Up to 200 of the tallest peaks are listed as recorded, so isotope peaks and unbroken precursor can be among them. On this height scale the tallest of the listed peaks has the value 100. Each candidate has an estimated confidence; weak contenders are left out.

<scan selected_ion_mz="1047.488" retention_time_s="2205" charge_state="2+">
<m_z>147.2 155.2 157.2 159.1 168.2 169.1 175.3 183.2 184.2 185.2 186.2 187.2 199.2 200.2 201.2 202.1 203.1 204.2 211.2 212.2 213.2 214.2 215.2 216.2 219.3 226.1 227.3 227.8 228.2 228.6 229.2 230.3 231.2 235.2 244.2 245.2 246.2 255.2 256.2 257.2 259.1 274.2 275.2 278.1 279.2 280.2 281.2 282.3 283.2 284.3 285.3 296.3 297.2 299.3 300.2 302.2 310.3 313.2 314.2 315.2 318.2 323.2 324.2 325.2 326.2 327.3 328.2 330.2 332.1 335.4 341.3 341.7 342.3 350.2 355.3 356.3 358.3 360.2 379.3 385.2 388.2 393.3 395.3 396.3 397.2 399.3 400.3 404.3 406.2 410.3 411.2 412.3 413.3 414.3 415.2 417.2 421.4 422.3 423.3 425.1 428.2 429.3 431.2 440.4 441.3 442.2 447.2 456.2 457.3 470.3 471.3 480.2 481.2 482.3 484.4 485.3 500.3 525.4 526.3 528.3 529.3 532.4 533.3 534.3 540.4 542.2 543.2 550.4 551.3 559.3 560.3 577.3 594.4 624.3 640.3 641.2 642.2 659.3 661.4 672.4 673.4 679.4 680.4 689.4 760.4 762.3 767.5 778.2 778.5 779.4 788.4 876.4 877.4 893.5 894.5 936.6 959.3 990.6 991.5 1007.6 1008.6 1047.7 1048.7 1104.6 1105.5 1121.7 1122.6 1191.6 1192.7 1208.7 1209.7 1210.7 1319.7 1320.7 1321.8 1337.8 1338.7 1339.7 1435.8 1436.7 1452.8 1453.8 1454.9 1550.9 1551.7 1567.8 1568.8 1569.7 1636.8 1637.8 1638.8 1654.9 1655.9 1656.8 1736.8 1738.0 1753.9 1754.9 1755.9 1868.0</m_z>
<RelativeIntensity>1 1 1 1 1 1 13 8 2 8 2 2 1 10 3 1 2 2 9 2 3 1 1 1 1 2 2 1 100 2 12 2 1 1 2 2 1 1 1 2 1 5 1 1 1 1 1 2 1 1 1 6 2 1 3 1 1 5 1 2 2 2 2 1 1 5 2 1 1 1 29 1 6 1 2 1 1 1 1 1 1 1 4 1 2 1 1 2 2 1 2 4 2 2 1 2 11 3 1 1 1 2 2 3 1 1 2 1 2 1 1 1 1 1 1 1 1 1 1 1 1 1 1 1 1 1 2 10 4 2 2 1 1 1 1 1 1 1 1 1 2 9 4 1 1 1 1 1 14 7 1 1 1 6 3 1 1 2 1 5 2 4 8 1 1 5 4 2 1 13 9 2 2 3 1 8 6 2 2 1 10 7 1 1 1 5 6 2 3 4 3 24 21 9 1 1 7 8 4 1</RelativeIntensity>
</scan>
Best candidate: LNIVSDDESNNDVEEFVR - almost certain
Calculated mass: 2092.9549 Da | Cleavages seen: 16 of 17 | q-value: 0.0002 | Protein match: polyribonucleotide nucleotidyltransferase (LOC413542, A0A7M7GWU4) | Protein positions: 268-285 | Organism: Apis mellifera
Peaks accounted for: b2 (228.2) | b3 (341.3) | y14 (1654.9) | y6 (778.5) | y10 (1208.7) | y1 (175.3) | y3 (421.4) | a2 (200.2) | y12 (1452.8) | y4 (550.4) | y5 (679.4) | y10 13C (1209.7) | b2-NH3 (211.2) | y11 (1337.8) | y15 13C (1754.9) | y15 (1753.9) | y6 13C (779.4) | y12 13C (1453.8) | y7 (893.5) | y11 13C (1338.7) | y13 13C (1568.8) | y13 (1567.8) | y9 (1121.7) | y2 (274.2) | a3 (313.2) | y8 (1007.6) | y9 13C (1122.6) | y14-NH3 (1637.8) | a4 (412.3) | y5 13C (680.4) | y4 13C (551.3) | y14-NH3 13C (1638.8) | y7 13C (894.5) | y11-NH3 (1320.7) | b4 (440.4) | y14-H2O (1636.8) | y2-NH3 (257.2) | y12-NH3 (1435.8) | y11-H2O (1319.7) | b3-NH3 (324.2) | y8 13C (1008.6) | y11-NH3 13C (1321.8) | y12-NH3 13C (1436.7) | b4 13C (441.3)

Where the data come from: Source species: Apis mellifera. Sample conditions: material: hemocytes; extract: cell-surface tryptic shaving peptides. The proteins had been digested by trypsin. For these measurements the instrument was Orbitrap Exploris 240 and fragmentation was done by HCD. Expect fragment mass errors of up to 0.5 m/z.